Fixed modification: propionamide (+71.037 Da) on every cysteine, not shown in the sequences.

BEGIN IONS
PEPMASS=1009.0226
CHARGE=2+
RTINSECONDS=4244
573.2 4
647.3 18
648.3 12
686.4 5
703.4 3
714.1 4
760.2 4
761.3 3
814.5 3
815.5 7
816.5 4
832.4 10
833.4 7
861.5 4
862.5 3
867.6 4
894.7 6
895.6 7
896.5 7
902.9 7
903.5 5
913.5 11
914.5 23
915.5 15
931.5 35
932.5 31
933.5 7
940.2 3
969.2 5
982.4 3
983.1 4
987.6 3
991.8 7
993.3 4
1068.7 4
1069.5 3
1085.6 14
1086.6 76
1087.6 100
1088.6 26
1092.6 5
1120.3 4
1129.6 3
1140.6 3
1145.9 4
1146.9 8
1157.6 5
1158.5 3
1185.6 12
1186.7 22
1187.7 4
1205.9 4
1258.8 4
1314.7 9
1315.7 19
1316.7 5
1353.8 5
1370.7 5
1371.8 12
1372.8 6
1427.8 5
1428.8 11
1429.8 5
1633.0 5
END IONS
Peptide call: NVATGFLEVPQTIGQEWK 0.99
PTMs: none | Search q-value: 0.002 | Termini: one end was not made by the enzyme
Peak labels:
1086.6 y9
931.5 b9
914.5 b9-NH3
647.3 y5
915.5 b9-NH3 M+1
1185.6 y10
913.5 b9-H2O
832.4 b8
1314.7 y11
815.5 b8-NH3
903.5 a9
686.4 b7-NH3
1370.7 b13
1353.8 b13-NH3
861.5 y7
703.4 b7
814.5 b8-H2O

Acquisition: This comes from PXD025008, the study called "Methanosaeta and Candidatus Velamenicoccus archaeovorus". Sample details: run type: fraction series; organism: Methanosaeta and Candidatus Velamenicoccus archaeovorus (enrichment culture); material: cells; medium: methanogenic medium with limonene as carbon source; fraction: gel slice 10. Proteolysis: trypsin. Measured on LTQ Orbitrap Velos (CID). Fragment tolerance: 0.5 m/z.